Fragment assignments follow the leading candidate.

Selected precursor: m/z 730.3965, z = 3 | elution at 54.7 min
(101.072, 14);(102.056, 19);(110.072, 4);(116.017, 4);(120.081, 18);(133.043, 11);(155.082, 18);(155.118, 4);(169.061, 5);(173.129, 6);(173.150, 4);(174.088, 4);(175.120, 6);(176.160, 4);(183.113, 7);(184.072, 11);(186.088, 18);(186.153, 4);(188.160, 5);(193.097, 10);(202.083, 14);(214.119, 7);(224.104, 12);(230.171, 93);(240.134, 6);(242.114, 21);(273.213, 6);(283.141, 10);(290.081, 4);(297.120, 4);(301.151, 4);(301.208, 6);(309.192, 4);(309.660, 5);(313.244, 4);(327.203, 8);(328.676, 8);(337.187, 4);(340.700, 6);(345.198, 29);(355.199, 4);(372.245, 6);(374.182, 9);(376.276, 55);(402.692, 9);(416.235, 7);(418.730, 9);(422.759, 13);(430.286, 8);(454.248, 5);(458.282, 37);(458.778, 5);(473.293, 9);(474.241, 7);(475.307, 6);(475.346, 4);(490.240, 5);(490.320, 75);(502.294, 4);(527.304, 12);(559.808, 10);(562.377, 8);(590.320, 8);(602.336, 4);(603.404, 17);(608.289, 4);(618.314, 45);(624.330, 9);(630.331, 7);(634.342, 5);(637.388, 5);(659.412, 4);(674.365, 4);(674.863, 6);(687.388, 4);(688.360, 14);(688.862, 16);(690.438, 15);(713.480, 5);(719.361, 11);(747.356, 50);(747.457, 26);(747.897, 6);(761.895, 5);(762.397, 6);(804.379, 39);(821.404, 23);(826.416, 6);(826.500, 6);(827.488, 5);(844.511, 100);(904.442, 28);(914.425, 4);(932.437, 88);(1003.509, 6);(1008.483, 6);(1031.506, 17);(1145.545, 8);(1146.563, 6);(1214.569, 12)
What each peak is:
m/z 376.276: y1 +K(tmt)
m/z 490.320: y2 +N
m/z 603.404: y3 +I
m/z 690.438: y4 +S
m/z 747.457: y5 +G
m/z 844.511: y6 +P
m/z 422.759: y6 2+
m/z 345.198: b1 +(tmt)-D
m/z 458.282: b2 +I
m/z 618.314: b3 +C(cam)
m/z 747.356: b4 +E
m/z 804.379: b5 +G
m/z 932.437: b6 +Q
m/z 1031.506: b7 +V
m/z 1145.545: b8 +N
m/z 473.293: y2-NH3
m/z 826.500: y6-H2O
m/z 827.488: y6-NH3
m/z 914.425: b6-H2O
m/z 1214.569: b9-H2O
m/z 430.286: a2
m/z 590.320: a3
m/z 719.361: a4
m/z 904.442: a6
m/z 1003.509: a7
m/z 155.082: int. PG
m/z 174.088: int. NS-CO
m/z 184.072: int. NS-H2O
m/z 186.088: int. GQ
m/z 202.083: int. NS
m/z 214.119: int. VN
m/z 224.104: int. PGS-H2O
m/z 242.114: int. PGS
m/z 283.141: int. VNS-H2O
m/z 290.081: int. C(cam)E
m/z 301.151: int. VNS
m/z 355.199: int. SLPG
m/z 101.072: imm. Q
m/z 102.056: imm. E
m/z 133.043: imm. C(cam)
m/z 230.171: cleaved tag
Interpretation: (tmt)-DIC(cam)EGQVNSLPGSINK(tmt)
Reliability: secure, 99%
Modifications: a TMT 6/10/11-plex tag on the N-terminus, carbamidomethylation on C3 and a TMT 6/10/11-plex tag on K16 | Monoisotopic mass: 2188.1564 Da | Cleavages seen: 14 of 15 | From protein: Complement C3 (C3, P01027) | Precursor neutral mass: 2188.168 Da | Order not shown by the fragments: S9-L10

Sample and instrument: This sample is of Mus musculus origin. Sample conditions: material: skeletal muscle. Digestion enzyme: trypsin. The data come from Q Exactive HF.